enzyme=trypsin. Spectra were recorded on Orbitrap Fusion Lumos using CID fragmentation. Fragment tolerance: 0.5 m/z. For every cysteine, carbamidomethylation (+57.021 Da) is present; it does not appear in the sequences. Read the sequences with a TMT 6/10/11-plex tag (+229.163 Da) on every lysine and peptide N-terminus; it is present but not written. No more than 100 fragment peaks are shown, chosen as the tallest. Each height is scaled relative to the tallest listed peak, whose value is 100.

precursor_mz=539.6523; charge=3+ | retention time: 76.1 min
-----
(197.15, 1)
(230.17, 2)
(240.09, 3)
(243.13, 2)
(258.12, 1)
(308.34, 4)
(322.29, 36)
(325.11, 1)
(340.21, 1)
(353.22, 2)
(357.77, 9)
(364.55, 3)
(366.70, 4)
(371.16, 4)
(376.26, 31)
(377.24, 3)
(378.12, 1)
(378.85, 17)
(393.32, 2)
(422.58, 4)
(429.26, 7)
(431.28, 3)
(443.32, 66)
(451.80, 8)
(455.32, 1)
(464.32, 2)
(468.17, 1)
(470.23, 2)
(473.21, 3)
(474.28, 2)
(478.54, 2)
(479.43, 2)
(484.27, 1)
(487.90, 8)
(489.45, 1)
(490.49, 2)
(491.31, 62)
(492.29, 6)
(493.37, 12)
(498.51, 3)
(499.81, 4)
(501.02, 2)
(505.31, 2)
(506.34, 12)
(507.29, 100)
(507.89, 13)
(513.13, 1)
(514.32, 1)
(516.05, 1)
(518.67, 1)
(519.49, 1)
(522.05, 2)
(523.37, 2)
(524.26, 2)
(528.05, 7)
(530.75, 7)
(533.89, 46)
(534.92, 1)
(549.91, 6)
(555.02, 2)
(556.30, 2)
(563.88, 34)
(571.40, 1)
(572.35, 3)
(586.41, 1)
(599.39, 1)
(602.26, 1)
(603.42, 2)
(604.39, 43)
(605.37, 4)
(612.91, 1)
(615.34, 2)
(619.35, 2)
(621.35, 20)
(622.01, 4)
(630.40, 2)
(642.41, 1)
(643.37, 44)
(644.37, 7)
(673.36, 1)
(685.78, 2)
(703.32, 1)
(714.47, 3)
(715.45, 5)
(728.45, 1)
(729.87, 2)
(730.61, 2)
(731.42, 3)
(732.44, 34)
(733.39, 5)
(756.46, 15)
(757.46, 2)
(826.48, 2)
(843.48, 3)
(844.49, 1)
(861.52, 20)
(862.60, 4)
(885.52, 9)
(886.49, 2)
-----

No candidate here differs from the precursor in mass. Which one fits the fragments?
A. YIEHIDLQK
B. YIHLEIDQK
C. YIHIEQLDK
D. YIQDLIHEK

Chosen: C (YIHIEQLDK). Matched b and y ions per candidate: 12 for A, 19 for B, 21 for C and 11 for D.

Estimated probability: 0.99
Annotation:
507.29 → b6++
443.32 → b5++
491.31 → y2
533.89 → precursor-H2O+++
643.37 → b3
604.39 → y3
322.29 → b3++
563.88 → b7++
732.44 → y4
376.26 → y1
861.52 → y5
621.35 → b8++
378.85 → b4++
756.46 → b4
506.34 → b2
357.77 → y4-H2O++
885.52 → b5
487.90 → y6++
644.37 → b3 isotope
492.29 → y2 isotope
733.39 → y4 isotope
605.37 → y3 isotope
366.70 → y4++
862.60 → y5 isotope
843.48 → y5-H2O
714.47 → y4-H2O
431.28 → y5++
377.24 → y1 isotope
615.34 → a3
757.46 → b4 isotope
886.49 → b5 isotope
844.49 → y5-H2O isotope